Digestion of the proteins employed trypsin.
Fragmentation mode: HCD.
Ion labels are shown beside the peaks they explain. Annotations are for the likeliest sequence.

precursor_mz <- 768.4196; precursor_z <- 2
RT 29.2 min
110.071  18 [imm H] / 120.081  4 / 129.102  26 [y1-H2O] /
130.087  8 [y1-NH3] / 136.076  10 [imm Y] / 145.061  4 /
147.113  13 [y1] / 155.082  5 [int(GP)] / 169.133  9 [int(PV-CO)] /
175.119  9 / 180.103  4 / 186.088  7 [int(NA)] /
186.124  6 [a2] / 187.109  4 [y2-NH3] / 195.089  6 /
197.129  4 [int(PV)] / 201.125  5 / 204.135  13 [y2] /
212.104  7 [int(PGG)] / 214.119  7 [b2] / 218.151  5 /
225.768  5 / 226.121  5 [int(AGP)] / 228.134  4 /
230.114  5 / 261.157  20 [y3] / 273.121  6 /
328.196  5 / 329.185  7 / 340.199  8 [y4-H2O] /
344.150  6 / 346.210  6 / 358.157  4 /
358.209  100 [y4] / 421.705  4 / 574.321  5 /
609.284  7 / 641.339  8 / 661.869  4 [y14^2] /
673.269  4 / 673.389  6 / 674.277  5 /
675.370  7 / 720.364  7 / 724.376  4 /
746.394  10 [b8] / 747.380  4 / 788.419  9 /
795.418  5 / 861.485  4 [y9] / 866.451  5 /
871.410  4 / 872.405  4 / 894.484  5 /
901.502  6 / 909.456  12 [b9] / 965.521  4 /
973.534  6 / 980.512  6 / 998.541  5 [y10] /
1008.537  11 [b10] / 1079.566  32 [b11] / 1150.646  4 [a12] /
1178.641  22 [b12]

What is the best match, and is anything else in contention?
VNAGPVHAYVAVPGGK
Probability: 99%

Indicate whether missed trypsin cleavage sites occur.
None present.

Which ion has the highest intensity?
Peak m/z 358.209 -> y4: the last 4 residues (PGGK), charge 1+.

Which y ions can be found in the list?
y1, y2, y3, y4, y9, y10 and y14.